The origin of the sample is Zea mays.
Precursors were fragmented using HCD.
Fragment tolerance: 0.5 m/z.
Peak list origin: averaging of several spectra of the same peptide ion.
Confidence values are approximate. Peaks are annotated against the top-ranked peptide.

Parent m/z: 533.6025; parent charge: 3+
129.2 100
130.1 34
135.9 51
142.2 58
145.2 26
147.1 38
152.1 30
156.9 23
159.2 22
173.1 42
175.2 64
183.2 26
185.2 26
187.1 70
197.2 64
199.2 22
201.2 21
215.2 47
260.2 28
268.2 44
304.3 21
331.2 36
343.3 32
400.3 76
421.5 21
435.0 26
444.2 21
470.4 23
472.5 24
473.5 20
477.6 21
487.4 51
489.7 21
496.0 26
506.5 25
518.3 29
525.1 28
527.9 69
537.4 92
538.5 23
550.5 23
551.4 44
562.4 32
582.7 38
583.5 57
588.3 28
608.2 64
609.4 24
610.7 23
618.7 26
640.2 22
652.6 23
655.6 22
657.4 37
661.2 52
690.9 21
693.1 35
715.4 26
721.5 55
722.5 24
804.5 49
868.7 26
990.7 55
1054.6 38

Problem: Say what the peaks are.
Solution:
ion	m/z
y1	175.2
y3	343.3
y4	400.3
y5	537.4
y6	608.2
y7	721.5
y8 2+	435.0
y9	1054.6
y11 2+	657.4
y12 2+	693.1
b2	215.2
b2-H2O	197.2
b3-H2O	268.2
b8-H2O 2+	487.4
a2	187.1
immonium W	159.2
y5 isotope	538.5
y6 isotope	609.4
y7 isotope	722.5

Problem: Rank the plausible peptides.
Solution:
1. LTAMQWM(+15.99)LAHGPAR	0.95